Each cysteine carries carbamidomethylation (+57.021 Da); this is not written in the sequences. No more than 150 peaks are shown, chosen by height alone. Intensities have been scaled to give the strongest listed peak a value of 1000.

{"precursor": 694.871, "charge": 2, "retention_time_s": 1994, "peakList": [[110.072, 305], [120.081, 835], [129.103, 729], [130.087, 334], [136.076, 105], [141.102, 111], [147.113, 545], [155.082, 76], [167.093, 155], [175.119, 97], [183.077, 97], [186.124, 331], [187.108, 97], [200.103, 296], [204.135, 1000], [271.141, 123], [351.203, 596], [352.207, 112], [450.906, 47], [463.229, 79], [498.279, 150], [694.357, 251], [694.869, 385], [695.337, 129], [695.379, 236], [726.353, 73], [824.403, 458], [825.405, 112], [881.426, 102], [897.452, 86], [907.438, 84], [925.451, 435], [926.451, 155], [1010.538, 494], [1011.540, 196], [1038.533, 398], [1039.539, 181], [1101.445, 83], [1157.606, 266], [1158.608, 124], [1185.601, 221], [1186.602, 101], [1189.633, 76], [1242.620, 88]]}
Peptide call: AQAARPGGDTIFGK
Reliability: almost certain, 99%
Modifications: none | Chemical formula: C60H97N19O19 | Matched intensity: 85% | Residues whose order the peaks leave open: A1-Q2, A4-R5, P6-D9
Explained peaks: y1 +K 147.11; y2 +G 204.14; y3 +F 351.20; y12 1189.63; b2 +AQ 200.10; b3 +A 271.14; b5 +AR 498.28; b9 824.40; b10 +T 925.45; b10^2+ 463.23; b11 +I 1038.53; b12 +F 1185.60; b13 +G 1242.62; y1-18 129.10; y1-17 130.09; y2-18 186.12; y2-17 187.11; b2-17 183.08; b10-18 907.44; a10 897.45; a11 1010.54; a12 1157.61; p^2+ 694.87; int PG 155.08; immonium F 120.08; y3 M+1 352.21; b9 M+1 825.41; b10 M+1 926.45; a11 M+1 1011.54; b11 M+1 1039.54; a12 M+1 1158.61; b12 M+1 1186.60

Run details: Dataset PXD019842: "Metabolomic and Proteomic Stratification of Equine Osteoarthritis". Sample from Equus caballus. The sample: material: synovial fluid; extract: ProteoMiner depleted. Peptides were produced with trypsin as the protease. The instrument used was Q Exactive.